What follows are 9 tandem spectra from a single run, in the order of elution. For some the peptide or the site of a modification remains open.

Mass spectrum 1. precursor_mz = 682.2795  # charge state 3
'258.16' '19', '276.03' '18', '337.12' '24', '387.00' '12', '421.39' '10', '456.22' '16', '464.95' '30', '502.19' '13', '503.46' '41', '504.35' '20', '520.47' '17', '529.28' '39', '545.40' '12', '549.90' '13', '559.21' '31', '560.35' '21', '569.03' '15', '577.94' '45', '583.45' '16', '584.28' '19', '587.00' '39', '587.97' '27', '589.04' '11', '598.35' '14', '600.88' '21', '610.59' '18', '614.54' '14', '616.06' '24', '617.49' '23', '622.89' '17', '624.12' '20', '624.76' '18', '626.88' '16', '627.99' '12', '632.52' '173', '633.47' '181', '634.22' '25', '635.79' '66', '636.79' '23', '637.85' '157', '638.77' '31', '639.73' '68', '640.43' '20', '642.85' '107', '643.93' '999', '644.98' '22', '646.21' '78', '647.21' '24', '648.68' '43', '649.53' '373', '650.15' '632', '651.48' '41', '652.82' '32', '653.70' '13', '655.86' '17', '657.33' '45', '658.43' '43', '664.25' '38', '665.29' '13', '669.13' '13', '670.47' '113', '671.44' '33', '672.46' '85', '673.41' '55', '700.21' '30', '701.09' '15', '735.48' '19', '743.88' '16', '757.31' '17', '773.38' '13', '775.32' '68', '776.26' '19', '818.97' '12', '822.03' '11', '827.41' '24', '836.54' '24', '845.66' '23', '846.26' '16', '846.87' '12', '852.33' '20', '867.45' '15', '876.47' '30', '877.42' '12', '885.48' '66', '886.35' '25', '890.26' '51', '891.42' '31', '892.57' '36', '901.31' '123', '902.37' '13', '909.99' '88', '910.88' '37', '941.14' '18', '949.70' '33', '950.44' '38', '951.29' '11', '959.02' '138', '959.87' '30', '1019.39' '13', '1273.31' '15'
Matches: unassigned

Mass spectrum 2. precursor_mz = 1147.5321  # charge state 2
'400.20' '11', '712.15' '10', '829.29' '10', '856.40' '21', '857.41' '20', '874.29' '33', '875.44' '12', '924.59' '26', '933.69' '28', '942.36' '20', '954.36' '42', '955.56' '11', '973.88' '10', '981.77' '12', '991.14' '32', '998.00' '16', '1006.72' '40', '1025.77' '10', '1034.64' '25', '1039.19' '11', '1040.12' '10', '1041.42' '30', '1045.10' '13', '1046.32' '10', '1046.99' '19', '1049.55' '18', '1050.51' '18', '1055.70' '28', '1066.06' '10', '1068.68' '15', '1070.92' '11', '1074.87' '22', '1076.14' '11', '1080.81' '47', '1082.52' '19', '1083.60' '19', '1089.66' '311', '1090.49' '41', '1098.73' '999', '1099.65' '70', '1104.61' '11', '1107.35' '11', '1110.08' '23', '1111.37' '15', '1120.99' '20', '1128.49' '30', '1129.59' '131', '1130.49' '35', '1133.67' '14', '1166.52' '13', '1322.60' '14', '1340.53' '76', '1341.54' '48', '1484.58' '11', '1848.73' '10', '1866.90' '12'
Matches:
1. SPERTEEVLSPDGSPSKS(ph)PSK	75%
2. SPERTEEVLSPDGSPSKSPS(ph)K	10%
3. SPERTEEVLSPDGSPS(ph)KSPSK	5%
Same sequence; the site is what is uncertain.
Protein match: Gamma-adducin (Add3, Q9QYB5)
Annotated peaks, taking the likeliest candidate:
y9	954.36
y18(2+)	991.14
b9	1041.42
b10	1128.49
b12	1340.53
y4-H3PO4	400.20
y9-H3PO4	856.40
y19-H3PO4(2+)	1006.72
b18-H3PO4(2+)	933.69
precursor-H3PO4(2+)	1098.73
y9 isotope	955.56
b12 isotope	1341.54

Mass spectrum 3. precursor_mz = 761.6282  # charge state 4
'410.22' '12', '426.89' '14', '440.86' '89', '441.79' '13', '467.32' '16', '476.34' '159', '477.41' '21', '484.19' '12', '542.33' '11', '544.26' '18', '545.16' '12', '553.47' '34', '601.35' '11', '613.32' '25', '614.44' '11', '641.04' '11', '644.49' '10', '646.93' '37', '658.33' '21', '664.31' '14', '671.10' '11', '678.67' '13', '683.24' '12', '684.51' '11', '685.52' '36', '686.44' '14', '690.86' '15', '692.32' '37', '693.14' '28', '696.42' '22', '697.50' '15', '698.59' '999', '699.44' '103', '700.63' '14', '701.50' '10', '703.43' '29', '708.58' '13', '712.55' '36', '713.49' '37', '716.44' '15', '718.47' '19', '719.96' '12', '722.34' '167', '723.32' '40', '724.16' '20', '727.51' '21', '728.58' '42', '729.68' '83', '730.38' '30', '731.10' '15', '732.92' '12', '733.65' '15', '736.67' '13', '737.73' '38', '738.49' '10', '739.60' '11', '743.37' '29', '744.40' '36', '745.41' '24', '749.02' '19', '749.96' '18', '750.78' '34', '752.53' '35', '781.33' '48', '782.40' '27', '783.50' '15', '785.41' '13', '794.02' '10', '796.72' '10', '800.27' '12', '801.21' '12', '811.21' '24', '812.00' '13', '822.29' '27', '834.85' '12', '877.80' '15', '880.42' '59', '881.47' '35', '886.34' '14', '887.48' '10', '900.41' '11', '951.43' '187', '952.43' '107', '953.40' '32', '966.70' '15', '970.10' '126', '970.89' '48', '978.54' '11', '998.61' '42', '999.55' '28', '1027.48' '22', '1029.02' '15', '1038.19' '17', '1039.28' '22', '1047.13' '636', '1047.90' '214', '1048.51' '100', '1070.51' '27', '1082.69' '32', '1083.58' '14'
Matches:
1. KAEAAAAPAVAPGPAQPGHVS(ph)PTPATTSPGEK	40%
2. KAEAAAAPAVAPGPAQPGHVSPTPATTS(ph)PGEK	40%
3. KAEAAAAPAVAPGPAQPGHVSPT(ph)PATTSPGEK	5%
Same sequence; the site is what is uncertain.
Protein match: Numb-like protein (Numbl, O08919)
Annotated peaks, taking the likeliest candidate:
y19(2+)	970.10
y21(2+)	1047.13
y21(3+)	698.59
b7	613.32
b9	781.33
b10	880.42
b10(2+)	440.86
b11	951.43
b11(2+)	476.34
b12	1048.51
y22(3+) or y23-H3PO4(3+)	722.34
b7 isotope	614.44
b9 isotope	782.40
b10 isotope	881.47
b11 isotope	952.43

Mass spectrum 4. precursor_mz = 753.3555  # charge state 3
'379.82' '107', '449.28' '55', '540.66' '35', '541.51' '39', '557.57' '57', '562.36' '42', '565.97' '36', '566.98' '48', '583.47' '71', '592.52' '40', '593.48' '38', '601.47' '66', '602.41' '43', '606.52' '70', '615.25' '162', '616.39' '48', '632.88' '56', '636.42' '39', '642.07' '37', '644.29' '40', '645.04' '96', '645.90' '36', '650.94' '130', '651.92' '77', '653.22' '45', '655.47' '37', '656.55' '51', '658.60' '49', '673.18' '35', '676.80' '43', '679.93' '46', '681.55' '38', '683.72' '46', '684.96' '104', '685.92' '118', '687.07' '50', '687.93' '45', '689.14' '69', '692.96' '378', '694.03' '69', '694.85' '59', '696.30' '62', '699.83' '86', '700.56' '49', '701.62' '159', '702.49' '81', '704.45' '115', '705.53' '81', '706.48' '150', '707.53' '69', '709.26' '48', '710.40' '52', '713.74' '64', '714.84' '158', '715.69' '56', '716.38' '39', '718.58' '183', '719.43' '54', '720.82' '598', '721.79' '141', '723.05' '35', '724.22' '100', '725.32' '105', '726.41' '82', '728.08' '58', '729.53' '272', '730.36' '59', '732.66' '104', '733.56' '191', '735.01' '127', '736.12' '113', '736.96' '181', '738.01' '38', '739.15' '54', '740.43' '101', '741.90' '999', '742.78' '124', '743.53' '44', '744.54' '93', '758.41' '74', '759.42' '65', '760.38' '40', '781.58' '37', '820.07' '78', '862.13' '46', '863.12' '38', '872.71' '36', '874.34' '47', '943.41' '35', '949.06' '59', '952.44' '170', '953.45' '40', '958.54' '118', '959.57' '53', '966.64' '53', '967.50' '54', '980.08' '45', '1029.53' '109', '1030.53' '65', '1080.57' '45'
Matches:
1. S(ph)STPS(ph)PERQVASIPVLSGGTK	40%
2. SS(ph)TPS(ph)PERQVASIPVLSGGTK	20%
3. SST(ph)PS(ph)PERQVASIPVLSGGTK	15%
4. S(ph)ST(ph)PSPERQVASIPVLSGGTK	10%
Same sequence; the site is what is uncertain.
Protein match: Intermembrane lipid transfer protein VPS13C (Vps13c, Q8BX70)
Annotated peaks, taking the likeliest candidate:
y5	449.28
y6	562.36
y8	758.41
y8(2+)	379.82
y10	958.54
y11	1029.53
y18(2+)	952.44
b10(2+)	615.25
b11(2+)	650.94
y8-H2O	740.43
b13-H2O(2+)	741.90
precursor-H3PO4(3+)	720.82
y10 isotope	959.57
y11 isotope	1030.53

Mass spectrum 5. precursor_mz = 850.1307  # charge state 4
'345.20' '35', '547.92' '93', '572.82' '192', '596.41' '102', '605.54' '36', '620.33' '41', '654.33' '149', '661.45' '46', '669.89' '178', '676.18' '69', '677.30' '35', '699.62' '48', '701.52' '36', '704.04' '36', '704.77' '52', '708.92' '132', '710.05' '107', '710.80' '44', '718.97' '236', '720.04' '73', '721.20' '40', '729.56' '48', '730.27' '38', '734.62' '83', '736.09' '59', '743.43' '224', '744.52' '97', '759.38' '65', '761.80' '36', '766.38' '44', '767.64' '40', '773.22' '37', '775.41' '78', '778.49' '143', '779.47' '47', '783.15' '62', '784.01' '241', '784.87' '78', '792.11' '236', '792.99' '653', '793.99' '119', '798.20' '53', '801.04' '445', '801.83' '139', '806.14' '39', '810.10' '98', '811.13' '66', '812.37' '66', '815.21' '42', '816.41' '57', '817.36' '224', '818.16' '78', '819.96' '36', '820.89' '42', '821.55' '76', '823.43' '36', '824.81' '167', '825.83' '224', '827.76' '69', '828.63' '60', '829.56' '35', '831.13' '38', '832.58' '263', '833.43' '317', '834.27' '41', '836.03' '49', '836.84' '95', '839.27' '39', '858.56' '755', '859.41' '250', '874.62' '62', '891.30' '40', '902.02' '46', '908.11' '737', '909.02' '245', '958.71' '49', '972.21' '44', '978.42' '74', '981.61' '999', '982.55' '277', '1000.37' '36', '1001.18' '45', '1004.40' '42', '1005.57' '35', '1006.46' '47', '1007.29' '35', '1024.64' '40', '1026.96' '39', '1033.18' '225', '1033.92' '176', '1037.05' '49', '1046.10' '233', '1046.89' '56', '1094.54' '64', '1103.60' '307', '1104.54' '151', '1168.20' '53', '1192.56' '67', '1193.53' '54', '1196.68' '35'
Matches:
1. VKAS(ph)PITNDGEDEFVPSDGLDKDEYAFSSGK	95%
2. VKASPIT(ph)NDGEDEFVPSDGLDKDEYAFSSGK	5%
Same sequence; the site is what is uncertain.
Error: +0.4 ppm | Explained intensity: 50% | Bond coverage: 11 of 30 | Protein match: DNA topoisomerase 2-beta (Top2b, Q64511)
Annotated peaks, taking the likeliest candidate:
y6	596.41
y13(2+)	708.92
y15(2+)	810.10
y16(2+)	858.56
y16(3+)	572.82
y17(2+)	908.11
y18(2+)	981.61
y19(2+)	1046.10
y20(2+)	1103.60
y28(3+)	1033.92
b8	891.30
b9	1006.46
b11	1192.56
b12(2+)	654.33
b13(2+)	718.97
y15-H2O(2+)	801.04
b11-H3PO4(2+)	547.92
b13-H3PO4(2+)	669.89
b14-H3PO4(2+)	743.43
b15-H3PO4(2+)	792.99
precursor-H3PO4(4+)	825.83
b9 isotope	1007.29
b11 isotope	1193.53

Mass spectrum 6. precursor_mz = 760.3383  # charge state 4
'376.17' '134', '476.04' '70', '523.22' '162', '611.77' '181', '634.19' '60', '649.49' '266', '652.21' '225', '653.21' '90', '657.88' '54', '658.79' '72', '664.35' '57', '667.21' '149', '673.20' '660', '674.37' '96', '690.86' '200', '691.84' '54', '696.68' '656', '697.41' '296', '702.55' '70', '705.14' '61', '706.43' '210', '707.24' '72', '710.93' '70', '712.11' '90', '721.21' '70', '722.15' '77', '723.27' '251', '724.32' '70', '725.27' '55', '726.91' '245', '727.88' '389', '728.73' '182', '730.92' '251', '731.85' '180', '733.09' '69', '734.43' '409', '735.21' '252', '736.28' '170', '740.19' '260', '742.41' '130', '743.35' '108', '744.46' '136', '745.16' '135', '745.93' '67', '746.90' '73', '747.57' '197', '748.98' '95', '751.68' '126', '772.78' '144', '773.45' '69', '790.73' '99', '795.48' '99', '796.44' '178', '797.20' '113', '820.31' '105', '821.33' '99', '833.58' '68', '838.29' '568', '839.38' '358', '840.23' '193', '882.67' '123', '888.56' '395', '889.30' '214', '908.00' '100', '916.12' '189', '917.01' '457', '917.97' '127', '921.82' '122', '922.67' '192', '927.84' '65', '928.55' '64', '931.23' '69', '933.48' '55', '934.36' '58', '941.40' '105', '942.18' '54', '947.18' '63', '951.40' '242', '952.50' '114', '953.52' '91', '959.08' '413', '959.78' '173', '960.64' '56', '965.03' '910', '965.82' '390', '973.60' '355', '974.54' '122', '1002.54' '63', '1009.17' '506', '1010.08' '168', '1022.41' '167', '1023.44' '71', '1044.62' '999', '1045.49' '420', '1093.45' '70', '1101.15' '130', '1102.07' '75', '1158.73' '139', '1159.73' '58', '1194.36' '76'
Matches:
1. KSEPSS(ph)PDHGSSAIEQDLAALDAEM(ox)TQK	60%
2. KSEPS(ph)SPDHGSSAIEQDLAALDAEM(ox)TQK	15%
3. KS(ph)EPSSPDHGSSAIEQDLAALDAEM(ox)TQK	15%
Same sequence; the site is what is uncertain.
Annotated peaks, taking the likeliest candidate:
y3	376.17
y4	523.22
y5	652.21
y6	723.27
y7	838.29
y8	951.40
y9	1022.41
y10	1093.45
b14(2+)	730.92
b15(2+)	795.48
b17(2+)	917.01
b18(2+)	973.60
b19(2+)	1009.17
b19(3+)	673.20
b20(2+)	1044.62
b20(3+)	696.68
b21(2+)	1101.15
b21(3+)	734.43
b22(2+)	1158.73
b25(3+)	888.56
y5-H2O	634.19
y7-H2O	820.31
y8-H2O	933.48
y8-NH3	934.36
b17-H2O(2+)	908.00
y5 isotope	653.21
y6 isotope	724.32
y7 isotope	839.38
y8 isotope	952.50
y9 isotope	1023.44

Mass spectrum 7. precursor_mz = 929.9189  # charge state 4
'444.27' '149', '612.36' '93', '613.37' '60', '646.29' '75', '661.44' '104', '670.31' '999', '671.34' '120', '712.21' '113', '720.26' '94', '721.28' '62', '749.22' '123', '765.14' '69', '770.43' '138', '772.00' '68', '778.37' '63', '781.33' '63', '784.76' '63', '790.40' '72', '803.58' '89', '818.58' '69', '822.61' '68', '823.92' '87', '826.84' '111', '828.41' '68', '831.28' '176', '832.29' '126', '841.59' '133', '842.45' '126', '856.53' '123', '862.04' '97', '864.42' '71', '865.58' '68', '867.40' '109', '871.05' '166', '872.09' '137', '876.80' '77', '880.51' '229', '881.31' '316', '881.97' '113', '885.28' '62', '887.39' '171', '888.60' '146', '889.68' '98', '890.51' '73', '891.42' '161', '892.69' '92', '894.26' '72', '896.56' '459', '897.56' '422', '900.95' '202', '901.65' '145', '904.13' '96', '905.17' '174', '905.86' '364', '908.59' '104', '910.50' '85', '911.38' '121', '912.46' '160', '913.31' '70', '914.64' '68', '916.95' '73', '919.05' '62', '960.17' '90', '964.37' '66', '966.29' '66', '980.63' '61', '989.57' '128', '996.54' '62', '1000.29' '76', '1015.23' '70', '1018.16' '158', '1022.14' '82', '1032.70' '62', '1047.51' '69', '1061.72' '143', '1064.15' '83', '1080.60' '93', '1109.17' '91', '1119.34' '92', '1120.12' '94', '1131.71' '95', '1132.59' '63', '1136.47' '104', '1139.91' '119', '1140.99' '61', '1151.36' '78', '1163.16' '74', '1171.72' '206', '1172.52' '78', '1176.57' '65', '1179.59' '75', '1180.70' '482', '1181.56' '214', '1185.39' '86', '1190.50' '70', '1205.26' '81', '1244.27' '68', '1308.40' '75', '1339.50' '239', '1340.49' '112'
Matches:
1. VGLVEDS(ph)PSTAGDGDDSPVVSLTVPSTS(ph)PPSSSGLSR	55%
2. VGLVEDS(ph)PSTAGDGDDSPVVSLTVPS(ph)TSPPSSSGLSR	10%
3. VGLVEDSPS(ph)TAGDGDDSPVVSLTVPSTS(ph)PPSSSGLSR	10%
4. VGLVEDS(ph)PSTAGDGDDSPVVSLTVPST(ph)SPPSSSGLSR	5%
5. none of these	20%
Same sequence; the site is what is uncertain.
Annotated peaks, taking the likeliest candidate:
y8	790.40
y9	887.39
y9(2+)	444.27
y13	1339.50
y13(2+)	670.31
y15(2+)	770.43
y20(2+)	1018.16
y21(2+)	1061.72
y22(2+)	1119.34
y24(2+)	1205.26
b9	964.37
b11	1136.47
b13	1308.40
b20(2+)	989.57
b23(2+)	1139.91
b10-H2O	1047.51
b18-H3PO4(2+)	841.59
b18-H2O(2+)	881.31
b22-H2O(2+)	1080.60
b24-H2O(2+)	1180.70
precursor-H3PO4(4+)	905.86
y13 isotope	1340.49

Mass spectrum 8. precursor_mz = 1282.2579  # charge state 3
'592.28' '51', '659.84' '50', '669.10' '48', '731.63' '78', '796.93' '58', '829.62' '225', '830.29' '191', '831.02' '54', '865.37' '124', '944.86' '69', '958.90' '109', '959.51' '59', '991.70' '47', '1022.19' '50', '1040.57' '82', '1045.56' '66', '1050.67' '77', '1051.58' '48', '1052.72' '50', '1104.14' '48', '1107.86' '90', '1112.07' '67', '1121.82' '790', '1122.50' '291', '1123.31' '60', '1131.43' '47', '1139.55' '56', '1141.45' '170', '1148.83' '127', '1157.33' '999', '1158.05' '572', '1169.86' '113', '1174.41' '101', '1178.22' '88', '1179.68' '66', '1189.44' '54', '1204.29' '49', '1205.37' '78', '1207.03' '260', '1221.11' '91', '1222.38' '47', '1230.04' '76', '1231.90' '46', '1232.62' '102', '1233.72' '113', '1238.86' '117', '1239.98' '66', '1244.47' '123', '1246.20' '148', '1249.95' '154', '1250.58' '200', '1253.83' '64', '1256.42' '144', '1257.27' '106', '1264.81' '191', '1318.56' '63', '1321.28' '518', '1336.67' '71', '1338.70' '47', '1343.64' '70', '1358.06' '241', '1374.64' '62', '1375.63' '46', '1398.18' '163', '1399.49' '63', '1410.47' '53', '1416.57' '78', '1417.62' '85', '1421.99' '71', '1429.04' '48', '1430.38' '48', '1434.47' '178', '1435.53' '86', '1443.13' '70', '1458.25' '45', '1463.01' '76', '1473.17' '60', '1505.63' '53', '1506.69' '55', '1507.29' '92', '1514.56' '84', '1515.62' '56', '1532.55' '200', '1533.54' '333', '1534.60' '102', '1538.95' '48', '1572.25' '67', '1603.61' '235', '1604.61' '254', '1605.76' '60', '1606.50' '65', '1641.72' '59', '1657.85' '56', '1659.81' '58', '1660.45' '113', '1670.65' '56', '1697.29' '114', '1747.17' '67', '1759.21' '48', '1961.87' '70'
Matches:
1. LAS(ph)PSGSTS(ph)SGLEVVAPEVTSAPVSGPGILDDSATIC(cam)R	15%
2. LAS(ph)PSGSTSS(ph)GLEVVAPEVTSAPVSGPGILDDSATIC(cam)R	15%
3. LAS(ph)PSGS(ph)TSSGLEVVAPEVTSAPVSGPGILDDSATIC(cam)R	15%
4. LAS(ph)PS(ph)GSTSSGLEVVAPEVTSAPVSGPGILDDSATIC(cam)R	10%
5. none of these	45%
Same sequence; the site is what is uncertain.
Annotated peaks, taking the likeliest candidate:
y13	1374.64
y16	1657.85
y16(2+)	829.62
y19(2+)	958.90
y22(2+)	1121.82
y23(2+)	1157.33
y24(2+)	1207.03
y25(2+)	1256.42
b12	1205.37
b15	1532.55
b16	1603.61
b26(2+)	1264.81
b29(2+)	1398.18
y33-H3PO4(2+)	1606.50
b15-H2O	1514.56
b16-H3PO4	1505.63
b22-H3PO4(2+)	1045.56
precursor-H3PO4(3+)	1249.95
y13 isotope	1375.63
b16-H3PO4 isotope	1506.69
b15-H2O isotope	1515.62

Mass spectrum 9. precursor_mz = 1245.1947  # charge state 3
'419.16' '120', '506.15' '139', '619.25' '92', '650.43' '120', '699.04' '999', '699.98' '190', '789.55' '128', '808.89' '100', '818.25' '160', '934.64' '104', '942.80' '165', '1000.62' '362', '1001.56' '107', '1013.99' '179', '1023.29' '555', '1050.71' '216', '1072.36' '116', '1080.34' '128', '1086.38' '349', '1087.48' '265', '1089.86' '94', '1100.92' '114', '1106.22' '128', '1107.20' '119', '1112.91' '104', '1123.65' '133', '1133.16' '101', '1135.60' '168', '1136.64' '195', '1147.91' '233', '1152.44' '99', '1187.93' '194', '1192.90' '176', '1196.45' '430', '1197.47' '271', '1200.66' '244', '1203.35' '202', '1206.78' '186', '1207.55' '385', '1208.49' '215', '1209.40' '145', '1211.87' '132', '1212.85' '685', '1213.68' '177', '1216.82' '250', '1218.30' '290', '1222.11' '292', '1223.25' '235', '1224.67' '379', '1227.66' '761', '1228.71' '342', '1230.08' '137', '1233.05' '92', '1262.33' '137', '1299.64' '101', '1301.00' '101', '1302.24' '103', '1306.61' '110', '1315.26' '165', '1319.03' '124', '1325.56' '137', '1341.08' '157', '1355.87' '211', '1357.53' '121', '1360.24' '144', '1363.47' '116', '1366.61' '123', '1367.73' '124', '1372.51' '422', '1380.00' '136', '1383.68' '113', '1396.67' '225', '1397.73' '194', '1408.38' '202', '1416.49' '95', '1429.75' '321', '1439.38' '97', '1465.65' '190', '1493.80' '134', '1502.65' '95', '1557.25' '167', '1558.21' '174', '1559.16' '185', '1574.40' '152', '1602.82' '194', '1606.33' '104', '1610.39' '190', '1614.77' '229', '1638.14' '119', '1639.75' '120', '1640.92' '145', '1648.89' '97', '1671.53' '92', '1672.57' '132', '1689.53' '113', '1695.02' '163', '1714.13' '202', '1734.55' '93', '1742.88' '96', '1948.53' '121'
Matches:
1. AEEEEC(cam)ENDGVGGSLLC(cam)SYGT(ph)PPDSPGNLLSFPR	45%
2. AEEEEC(cam)ENDGVGGSLLC(cam)SY(ph)GTPPDSPGNLLSFPR	40%
3. AEEEEC(cam)ENDGVGGSLLC(cam)S(ph)YGTPPDSPGNLLSFPR	15%
Same sequence; the site is what is uncertain.
Protein match: Phosphatidylinositol 5-phosphate 4-kinase type-2 beta (Pip4k2b, Q80XI4)
Annotated peaks, taking the likeliest candidate:
y3	419.16
y4	506.15
y5	619.25
y9	1000.62
y12	1299.64
y12(2+)	650.43
y13	1396.67
y13(2+)	699.04
y14(2+)	789.55
y17(2+)	942.80
y18(2+)	1023.29
y26(2+)	1372.51
y28(2+)	1493.80
y30(2+)	1638.14
b9	1106.22
b11	1262.33
b16	1689.53
b19(2+)	1050.71
b22(2+)	1218.30
b25(2+)	1367.73
b29(2+)	1558.21
b30(2+)	1614.77
y23-H2O(2+)	1227.66
b16-NH3	1672.57
precursor-H3PO4(3+)	1212.85
y9 isotope	1001.56
y13 isotope	1397.73

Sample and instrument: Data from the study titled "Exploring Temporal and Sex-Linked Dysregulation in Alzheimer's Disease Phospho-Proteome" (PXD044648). The sample material stems from Mus musculus. Sample conditions: material: hippocampus; time: 9 months of age; extract: TiO2-enriched phosphopeptides. The protease here was trypsin. These are CID spectra acquired on LTQ Orbitrap Elite. Fragment masses are of low resolution, good to about 0.5 m/z.